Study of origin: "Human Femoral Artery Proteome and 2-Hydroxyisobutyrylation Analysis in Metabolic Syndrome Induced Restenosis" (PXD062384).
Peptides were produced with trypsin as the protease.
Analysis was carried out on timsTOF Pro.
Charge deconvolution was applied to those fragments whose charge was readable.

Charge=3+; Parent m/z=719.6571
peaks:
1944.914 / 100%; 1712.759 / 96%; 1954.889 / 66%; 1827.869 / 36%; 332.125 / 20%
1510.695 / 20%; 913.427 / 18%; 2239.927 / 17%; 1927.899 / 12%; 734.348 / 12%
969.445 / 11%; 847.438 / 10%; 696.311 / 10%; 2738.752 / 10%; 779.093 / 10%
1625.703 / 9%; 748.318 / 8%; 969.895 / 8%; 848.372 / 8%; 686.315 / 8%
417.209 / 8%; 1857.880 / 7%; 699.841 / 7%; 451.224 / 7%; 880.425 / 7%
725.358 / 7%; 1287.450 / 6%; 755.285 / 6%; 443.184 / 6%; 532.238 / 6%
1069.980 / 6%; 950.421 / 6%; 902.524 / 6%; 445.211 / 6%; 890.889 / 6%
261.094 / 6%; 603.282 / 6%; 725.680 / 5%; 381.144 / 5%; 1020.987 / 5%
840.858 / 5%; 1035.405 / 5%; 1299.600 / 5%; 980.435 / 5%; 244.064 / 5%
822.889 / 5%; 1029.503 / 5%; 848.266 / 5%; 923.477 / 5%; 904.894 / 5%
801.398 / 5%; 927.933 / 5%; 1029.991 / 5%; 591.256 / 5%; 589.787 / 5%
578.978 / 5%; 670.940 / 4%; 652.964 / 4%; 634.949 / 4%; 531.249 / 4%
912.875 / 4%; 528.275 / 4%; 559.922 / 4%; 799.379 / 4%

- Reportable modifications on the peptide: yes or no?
  None to report.

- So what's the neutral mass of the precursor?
  2155.949 Da [(m/z − 1.00728) × 3].

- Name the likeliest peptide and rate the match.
  AMEISDNPGEHELGEPEFR
Estimated probability: 0.99

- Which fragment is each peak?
  b3+ (332.125), b4+ (445.211), y3+ (451.224), y4-NH3+ (531.249), b5+ (532.238), b11++ (591.256), y6+ (734.348), y7+ (847.438), y15-NH3++ (848.372), y16-NH3++ (904.894), y16++ (913.427), y17-NH3++ (969.445), y11+ (1299.600), y13+ (1510.695), y14+ (1625.703), y15+ (1712.759), y17+ (1954.889)